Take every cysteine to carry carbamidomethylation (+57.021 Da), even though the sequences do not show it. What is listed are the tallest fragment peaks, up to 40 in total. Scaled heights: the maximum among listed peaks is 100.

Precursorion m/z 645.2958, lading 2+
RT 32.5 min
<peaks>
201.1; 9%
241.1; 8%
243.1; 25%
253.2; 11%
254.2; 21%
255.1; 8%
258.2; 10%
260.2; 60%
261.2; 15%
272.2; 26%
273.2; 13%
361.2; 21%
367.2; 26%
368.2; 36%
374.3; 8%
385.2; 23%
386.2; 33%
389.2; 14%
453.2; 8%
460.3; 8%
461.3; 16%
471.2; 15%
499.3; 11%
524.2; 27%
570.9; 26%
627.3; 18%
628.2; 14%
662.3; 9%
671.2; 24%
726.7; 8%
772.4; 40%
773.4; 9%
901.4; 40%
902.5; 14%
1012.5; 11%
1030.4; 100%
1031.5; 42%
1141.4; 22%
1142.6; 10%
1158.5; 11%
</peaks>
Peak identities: 361.2 = y3, 524.2 = y4, 671.2 = y5, 772.4 = y6, 901.4 = y7, 1030.4 = y8, 1158.5 = y9, 260.2 = b2, 389.2 = b3, 1012.5 = y8-H2O, 1141.4 = y9-NH3, 570.9 = y9-H2O++, 243.1 = b2-NH3, 773.4 = y6 isotope, 902.5 = y7 isotope, 1031.5 = y8 isotope, 1142.6 = y9-NH3 isotope
Matches:
1) MQEETFYSVR (99%)
Mods: none
Calculated mass: 1288.5758 Da
Bonds covered: 7 of 9
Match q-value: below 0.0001
Neutral mass: 1288.577 Da

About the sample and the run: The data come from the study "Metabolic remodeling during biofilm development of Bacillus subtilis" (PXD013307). Sample organism: Bacillus subtilis subsp. subtilis NCIB 3610 = ATCC 6051 = DSM 10. Sample details: strain: NCIB 3610; material: pellicle biofilm cells; time: 32 h. The digestion used trypsin. Fragmentation type: HCD. The fragment scans are low resolution (about ±0.5 m/z).